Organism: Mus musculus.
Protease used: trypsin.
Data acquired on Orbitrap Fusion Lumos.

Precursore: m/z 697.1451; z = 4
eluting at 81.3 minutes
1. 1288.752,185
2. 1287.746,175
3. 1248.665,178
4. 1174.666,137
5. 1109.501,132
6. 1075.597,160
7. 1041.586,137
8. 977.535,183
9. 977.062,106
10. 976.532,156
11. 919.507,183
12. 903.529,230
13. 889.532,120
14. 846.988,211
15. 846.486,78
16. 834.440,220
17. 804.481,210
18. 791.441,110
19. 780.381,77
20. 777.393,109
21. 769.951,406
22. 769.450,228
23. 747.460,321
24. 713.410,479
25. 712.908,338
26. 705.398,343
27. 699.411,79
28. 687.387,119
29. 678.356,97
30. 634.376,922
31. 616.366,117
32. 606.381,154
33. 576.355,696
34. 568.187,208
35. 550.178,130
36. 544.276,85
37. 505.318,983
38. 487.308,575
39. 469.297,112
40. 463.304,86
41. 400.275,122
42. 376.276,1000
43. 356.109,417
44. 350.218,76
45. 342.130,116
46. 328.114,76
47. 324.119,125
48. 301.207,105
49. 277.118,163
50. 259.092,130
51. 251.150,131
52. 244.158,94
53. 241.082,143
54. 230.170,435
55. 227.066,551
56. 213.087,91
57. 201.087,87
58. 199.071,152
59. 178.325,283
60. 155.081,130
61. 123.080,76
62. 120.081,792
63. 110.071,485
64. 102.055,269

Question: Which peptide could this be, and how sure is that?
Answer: [+229.1629]-AVSFIGN[+0.9840]GVVIHLPGLFEEAEK[+229.1629]
Conf.: very high, 99%

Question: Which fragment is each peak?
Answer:
mz,ion
376.276,y1+
505.318,y2+
576.355,y3+
705.398,y4+
834.440,y5+
1248.665,y9+
301.207,b1+
400.275,b2+
487.308,b3+
634.376,b4+
747.460,b5+
804.481,b6+
919.507,b7+
976.532,b8+
1075.597,b9+
1174.666,b10+
1287.746,b11+
712.908,b12++
769.450,b13++
846.486,b15++
244.158,y2-H2O++
687.387,y4-H2O+
469.297,b3-H2O+
616.366,b4-H2O+
606.381,a4+
155.081,internal PG
201.087,internal EA
241.082,internal EE-H2O
251.150,internal IH
259.092,internal EE
277.118,internal FE
350.218,internal VIH
463.304,internal VIHL
544.276,internal PGLFE
102.055,imm E
110.071,imm H
120.081,imm F
230.170,whole tag
713.410,b12++ iso1
769.951,b13++ iso1
977.535,b8+ iso1
1288.752,b11+ iso1

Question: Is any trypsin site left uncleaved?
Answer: There are none.